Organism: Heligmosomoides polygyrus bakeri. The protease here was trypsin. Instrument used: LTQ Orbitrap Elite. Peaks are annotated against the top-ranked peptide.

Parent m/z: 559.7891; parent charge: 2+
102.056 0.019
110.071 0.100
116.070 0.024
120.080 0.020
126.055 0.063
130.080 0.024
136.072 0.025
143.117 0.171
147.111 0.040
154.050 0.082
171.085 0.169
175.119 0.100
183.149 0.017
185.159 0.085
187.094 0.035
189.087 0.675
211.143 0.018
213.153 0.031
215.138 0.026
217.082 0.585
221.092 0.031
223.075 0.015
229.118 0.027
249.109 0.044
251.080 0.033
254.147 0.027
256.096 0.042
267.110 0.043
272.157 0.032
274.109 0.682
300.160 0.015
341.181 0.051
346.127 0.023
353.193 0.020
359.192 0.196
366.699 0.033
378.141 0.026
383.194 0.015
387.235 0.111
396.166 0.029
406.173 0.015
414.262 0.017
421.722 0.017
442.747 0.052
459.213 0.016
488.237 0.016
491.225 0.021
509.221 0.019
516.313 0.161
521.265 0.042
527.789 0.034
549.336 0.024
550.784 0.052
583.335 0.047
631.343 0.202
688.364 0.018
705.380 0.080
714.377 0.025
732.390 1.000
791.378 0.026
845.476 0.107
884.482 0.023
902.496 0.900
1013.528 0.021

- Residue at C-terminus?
  R = arginine.

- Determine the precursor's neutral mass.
  It is 1117.564 Da, since (m/z − 1.00728) × 2 gives that value.

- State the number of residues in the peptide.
  10 amino acid residues.

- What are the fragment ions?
    732.390 y6+
  902.496 y8+
  189.087 a2+
  217.082 b2+
  631.343 y5+
  516.313 y4+
  845.476 y7+
  175.119 y1+
  550.784 precursor-H2O++
  442.747 y8-H2O++
  256.096 b3-H2O+
  366.699 y6++
  215.138 int. IT
  714.377 y6-H2O+
  346.127 int. TDE
  884.482 y8-H2O+
  1013.528 y9-H2O+
  102.056 Imm-E
  488.237 b5+
  459.213 int. ITDE

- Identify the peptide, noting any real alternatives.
  SEGITDEIVR
Match probability: 99%

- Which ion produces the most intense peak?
  For m/z 732.390, the assignment is y6+: the last 6 residues (TDEIVR), charge 1+.

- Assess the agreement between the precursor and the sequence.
  Using the theoretical m/z of 559.7880, one obtains an error of +1.9 ppm.

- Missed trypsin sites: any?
  No.